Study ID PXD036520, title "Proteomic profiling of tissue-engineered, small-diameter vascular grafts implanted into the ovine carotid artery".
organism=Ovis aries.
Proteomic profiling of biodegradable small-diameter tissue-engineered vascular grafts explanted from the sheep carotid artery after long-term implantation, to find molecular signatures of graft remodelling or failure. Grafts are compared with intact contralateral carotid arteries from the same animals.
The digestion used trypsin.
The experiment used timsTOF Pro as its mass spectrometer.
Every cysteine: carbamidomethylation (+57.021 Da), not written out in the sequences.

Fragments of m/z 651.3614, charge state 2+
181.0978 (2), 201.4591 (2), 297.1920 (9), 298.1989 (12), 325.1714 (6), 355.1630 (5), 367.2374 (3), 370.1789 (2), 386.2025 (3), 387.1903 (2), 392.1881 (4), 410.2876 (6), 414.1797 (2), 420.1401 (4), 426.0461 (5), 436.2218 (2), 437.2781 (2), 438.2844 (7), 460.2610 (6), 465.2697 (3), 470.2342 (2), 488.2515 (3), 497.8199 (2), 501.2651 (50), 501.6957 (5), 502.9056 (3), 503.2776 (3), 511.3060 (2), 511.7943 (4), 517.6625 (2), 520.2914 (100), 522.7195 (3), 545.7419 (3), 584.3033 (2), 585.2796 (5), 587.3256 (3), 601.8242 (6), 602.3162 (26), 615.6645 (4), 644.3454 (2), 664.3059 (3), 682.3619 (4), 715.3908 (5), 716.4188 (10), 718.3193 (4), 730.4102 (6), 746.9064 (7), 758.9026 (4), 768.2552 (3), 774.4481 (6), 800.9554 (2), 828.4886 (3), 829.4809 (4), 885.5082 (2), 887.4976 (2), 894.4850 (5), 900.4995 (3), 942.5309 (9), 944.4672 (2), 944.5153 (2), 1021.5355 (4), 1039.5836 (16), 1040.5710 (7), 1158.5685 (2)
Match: VYPGGLLTPQEK - 99%
Elemental formula: C60H96N14O18
Theoretical neutral mass: 1300.7027 Da
Share of listed intensity explained: 55%
Cleavages seen: 8 of 11
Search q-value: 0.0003
Observed mass: 1300.708 Da
What each peak is: 501.2651 [y4]; 602.3162 [y5 +T]; 715.3908 [y6 +L]; 828.4886 [y7 +L]; 885.5082 [y8 +G]; 942.5309 [y9 +G]; 1039.5836 [y10 +P]; 520.2914 [y10^2]; 601.8242 [y11^2 +Y]; 587.3256 [b6]; 386.2025 [y3-H2O]; 387.1903 [y3-NH3]; 584.3033 [y5-H2O]; 585.2796 [y5-NH3]; 355.1630 [int PQE]